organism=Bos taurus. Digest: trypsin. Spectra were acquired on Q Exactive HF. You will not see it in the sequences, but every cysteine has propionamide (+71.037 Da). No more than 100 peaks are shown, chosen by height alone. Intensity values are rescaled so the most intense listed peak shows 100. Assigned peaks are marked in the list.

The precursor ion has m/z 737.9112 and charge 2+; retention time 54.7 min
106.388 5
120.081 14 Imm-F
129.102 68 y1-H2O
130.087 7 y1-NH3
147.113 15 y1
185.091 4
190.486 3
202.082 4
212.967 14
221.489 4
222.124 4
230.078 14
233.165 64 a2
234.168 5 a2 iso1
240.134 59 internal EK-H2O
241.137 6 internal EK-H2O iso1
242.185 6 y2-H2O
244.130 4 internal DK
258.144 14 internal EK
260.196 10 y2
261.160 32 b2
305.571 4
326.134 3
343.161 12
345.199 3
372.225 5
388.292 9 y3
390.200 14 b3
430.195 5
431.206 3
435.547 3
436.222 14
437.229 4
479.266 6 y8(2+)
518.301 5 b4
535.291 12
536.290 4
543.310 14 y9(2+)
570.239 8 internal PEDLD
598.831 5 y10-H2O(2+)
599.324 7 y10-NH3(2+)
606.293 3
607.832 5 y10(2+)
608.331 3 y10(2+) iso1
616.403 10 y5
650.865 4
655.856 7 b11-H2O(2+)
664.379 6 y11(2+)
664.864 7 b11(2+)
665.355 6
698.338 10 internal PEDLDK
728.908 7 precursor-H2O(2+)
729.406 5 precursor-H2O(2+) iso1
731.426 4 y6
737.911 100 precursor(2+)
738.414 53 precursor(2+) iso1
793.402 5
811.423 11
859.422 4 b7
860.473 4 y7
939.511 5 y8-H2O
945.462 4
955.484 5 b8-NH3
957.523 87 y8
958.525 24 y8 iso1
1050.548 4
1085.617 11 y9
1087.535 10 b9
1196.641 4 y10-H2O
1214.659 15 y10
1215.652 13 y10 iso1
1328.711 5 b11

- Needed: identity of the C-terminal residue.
  K, lysine.

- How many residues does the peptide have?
  12 residues.

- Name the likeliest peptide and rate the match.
  FIEKPEDLDKLK
Reliability: confident, 99%
Close rivals: none in contention
Likely interfering peptide: NDLSPTTVM[Oxidation]SEGAQNIVAAM[Oxidation]K, charge 3, m/z 737.02; its peaks: b2 230.078, b3 343.161, b4 430.195, y4 436.222, y5 535.291